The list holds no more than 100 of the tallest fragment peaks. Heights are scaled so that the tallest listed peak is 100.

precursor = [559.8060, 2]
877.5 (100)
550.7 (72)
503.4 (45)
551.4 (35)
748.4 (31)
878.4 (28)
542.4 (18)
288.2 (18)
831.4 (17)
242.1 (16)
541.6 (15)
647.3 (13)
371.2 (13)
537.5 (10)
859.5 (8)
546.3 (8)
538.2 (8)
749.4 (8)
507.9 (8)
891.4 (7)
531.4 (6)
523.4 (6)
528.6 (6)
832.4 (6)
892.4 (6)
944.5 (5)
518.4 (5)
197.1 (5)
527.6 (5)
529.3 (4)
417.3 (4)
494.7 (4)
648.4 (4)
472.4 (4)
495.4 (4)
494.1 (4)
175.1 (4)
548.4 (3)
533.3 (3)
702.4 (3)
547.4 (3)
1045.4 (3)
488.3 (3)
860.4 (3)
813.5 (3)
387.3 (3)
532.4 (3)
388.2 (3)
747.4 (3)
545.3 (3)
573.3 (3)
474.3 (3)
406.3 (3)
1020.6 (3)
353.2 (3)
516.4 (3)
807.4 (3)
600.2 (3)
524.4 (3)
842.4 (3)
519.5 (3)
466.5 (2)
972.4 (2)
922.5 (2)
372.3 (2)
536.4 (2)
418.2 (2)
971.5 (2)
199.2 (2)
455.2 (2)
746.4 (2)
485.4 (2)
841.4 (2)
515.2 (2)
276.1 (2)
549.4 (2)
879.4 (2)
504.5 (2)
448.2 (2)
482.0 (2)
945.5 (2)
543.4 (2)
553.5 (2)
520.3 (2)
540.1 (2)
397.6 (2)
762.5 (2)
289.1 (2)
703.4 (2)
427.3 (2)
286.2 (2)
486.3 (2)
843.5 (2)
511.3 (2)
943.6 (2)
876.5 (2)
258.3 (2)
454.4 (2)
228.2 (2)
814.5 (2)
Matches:
  LKETTEEIR	confident, 99%
Mods: none
Calculated mass: 1117.5979 Da
Error: -0.4 ppm
Share of listed intensity explained: 61%
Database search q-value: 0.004
Observed mass: 1117.597 Da
Cleavage: one end was not made by the enzyme
Residues whose order the peaks leave open: none
Explained peaks:
  175.1 y1 +R
  288.2 y2 +I
  417.3 y3 +E
  546.3 y4 +E
  647.3 y5 +T
  748.4 y6 +T
  877.5 y7 +E
  503.4 y8²⁺ +K
  242.1 b2 +LK
  371.2 b3 +E
  472.4 b4 +T
  573.3 b5 +T
  702.4 b6 +E
  831.4 b7 +E
  944.5 b8 +I
  529.3 y4-NH3
  859.5 y7-H2O
  353.2 b3-H2O
  813.5 b7-H2O
  550.7 prec-H2O²⁺
  372.3 b3+i
  547.4 y4+i
  648.4 y5+i
  703.4 b6+i
  749.4 y6+i
  832.4 b7+i
  878.4 y7+i
  945.5 b8+i

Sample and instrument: Conditions of this sample: run type: standard; material: synthetic tryptic peptide pool. Data were collected with CID fragmentation on Orbitrap Fusion ETD. Fragments were measured at unit resolution, so match them within 0.5 m/z. Origin: chemical peptide synthesis.